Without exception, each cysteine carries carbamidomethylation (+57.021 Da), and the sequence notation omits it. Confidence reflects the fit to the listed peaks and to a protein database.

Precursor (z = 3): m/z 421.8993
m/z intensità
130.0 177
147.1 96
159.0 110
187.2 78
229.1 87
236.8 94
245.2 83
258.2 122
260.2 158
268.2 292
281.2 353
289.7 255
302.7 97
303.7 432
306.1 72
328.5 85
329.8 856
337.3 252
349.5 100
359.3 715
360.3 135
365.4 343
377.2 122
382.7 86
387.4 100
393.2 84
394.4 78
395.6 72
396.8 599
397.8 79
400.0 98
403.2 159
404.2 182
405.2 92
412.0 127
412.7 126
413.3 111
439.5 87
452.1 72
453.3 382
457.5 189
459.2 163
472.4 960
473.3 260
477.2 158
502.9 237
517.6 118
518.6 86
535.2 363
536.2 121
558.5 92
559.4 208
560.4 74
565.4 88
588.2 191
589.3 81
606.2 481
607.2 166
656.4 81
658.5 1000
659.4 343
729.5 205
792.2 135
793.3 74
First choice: FGSGWAWLVLK 0.99
PTMs: none
Elemental formula: C64H90N14O13
Theoretical neutral mass: 1262.6812 Da
Precursor error: -4.0 ppm
Intensity explained: 62%
Bonds covered: 6 of 10
Measured neutral mass: 1262.676 Da
Residues whose order the peaks leave open: F1-W5
Fragment assignments: 147.1: y1 +K, 260.2: y2 +L, 359.3: y3 +V, 472.4: y4 +L, 236.8: y4²⁺, 658.5: y5 +W, 329.8: y5²⁺, 729.5: y6 +A, 365.4: y6²⁺, 535.2: b5, 268.2: b5²⁺, 606.2: b6 +A, 303.7: b6²⁺, 396.8: b7²⁺ +W, 453.3: b8²⁺ +L, 502.9: b9²⁺ +V, 187.2: b2-H2O, 159.0: immonium W, 360.3: y3+i, 473.3: y4+i, 536.2: b5+i, 607.2: b6+i, 659.4: y5+i

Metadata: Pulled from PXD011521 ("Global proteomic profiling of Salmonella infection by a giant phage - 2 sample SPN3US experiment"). Protease: trypsin. Source instrument: LTQ Orbitrap Velos. The fragment scans are low resolution (about ±0.5 m/z).